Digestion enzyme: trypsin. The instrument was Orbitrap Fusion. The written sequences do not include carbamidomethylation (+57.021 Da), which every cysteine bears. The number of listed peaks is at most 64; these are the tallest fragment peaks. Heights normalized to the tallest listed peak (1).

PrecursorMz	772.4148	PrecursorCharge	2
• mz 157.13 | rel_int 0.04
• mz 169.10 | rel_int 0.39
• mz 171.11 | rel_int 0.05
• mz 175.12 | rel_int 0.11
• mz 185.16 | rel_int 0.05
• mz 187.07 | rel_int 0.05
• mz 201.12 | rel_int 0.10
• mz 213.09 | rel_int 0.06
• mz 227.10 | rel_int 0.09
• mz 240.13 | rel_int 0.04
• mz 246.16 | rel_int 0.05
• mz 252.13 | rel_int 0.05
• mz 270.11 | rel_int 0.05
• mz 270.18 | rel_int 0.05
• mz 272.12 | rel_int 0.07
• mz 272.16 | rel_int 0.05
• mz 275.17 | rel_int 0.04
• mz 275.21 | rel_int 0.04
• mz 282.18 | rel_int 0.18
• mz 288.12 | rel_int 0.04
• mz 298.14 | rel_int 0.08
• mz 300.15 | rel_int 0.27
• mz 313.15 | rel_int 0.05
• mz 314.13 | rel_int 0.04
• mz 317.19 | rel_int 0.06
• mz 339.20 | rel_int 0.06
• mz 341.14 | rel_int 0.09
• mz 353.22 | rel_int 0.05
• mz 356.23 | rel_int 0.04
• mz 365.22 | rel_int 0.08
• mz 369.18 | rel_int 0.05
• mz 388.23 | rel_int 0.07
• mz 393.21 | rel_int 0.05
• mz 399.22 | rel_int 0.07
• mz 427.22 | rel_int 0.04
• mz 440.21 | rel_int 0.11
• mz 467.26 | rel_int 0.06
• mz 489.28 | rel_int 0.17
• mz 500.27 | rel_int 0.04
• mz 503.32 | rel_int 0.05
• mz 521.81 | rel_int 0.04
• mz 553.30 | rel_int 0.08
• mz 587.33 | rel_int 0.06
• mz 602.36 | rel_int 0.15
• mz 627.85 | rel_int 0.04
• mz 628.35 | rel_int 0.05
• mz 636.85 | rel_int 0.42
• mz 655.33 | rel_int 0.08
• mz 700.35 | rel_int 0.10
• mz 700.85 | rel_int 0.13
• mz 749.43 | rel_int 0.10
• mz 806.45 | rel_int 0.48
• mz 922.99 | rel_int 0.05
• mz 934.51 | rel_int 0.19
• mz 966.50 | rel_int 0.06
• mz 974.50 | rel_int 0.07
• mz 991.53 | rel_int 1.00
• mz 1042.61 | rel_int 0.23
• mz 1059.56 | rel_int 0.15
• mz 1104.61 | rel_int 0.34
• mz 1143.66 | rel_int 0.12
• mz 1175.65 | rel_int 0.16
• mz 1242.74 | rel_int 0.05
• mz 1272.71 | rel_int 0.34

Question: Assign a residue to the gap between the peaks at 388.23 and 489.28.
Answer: The spacing comes out at 101.05. That corresponds to threonine (T), residue mass 101.05.

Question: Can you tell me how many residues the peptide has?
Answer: It contains 16 residues.

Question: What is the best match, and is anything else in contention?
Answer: AAEPALGQGFITAAAR (confident, 99%)

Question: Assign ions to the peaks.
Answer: 169.10 is internal PA | 171.11 is internal LG | 175.12 is y1 | 227.10 is internal EP | 246.16 is y2 | 272.12 is b3 | 282.18 is internal PAL | 298.14 is internal AEP | 317.19 is y3 | 339.20 is internal PALG | 369.18 is b4 | 388.23 is y4 | 440.21 is b5 | 467.26 is internal PALGQ | 489.28 is y5 | 553.30 is b6 | 602.36 is y6 | 627.85 is y13-H2O++ | 628.35 is y13-NH3++ | 636.85 is y13++ | 749.43 is y7 | 806.45 is y8 | 934.51 is y9 | 974.50 is y10-NH3 | 991.53 is y10 | 1104.61 is y11 | 1175.65 is y12 | 1272.71 is y13
Probably co-isolated: ADIVTPDTLIDIKK [z=2] - 187.07 is b2 | 275.21 is y2 | 300.15 is b3 | 399.22 is b4 | 500.27 is b5 | 503.32 is y4 | 1042.61 is y9 | 1143.66 is y10